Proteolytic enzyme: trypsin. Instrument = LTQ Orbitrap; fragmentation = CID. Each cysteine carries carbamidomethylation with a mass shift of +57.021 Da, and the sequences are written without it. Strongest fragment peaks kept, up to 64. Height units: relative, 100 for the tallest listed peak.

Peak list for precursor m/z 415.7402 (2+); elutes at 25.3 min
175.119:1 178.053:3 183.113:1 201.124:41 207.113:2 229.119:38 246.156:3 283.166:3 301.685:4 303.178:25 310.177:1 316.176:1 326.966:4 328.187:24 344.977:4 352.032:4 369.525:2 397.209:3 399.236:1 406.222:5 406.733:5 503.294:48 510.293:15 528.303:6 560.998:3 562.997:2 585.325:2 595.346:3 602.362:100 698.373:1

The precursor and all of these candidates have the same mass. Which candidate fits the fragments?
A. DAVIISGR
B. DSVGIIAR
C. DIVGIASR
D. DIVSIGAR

Choose D, DIVSIGAR. Matches (b and y ions) = 1 for A, 3 for B, 6 for C and 10 for D.

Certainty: 98%
Matched peaks: y_6+ at 602.36, y_5+ at 503.29, a_2+ at 201.12, b_2+ at 229.12, y_3+ at 303.18, b_3+ at 328.19, b_5-H2O+ at 510.29, b_5+ at 528.30, precursor-H2O++ at 406.73, y_6++ at 301.69, b_4-H2O+ at 397.21, y_2+ at 246.16, b_6+ at 585.33, y_4-NH3+ at 399.24, y_1+ at 175.12, b_3-H2O+ at 310.18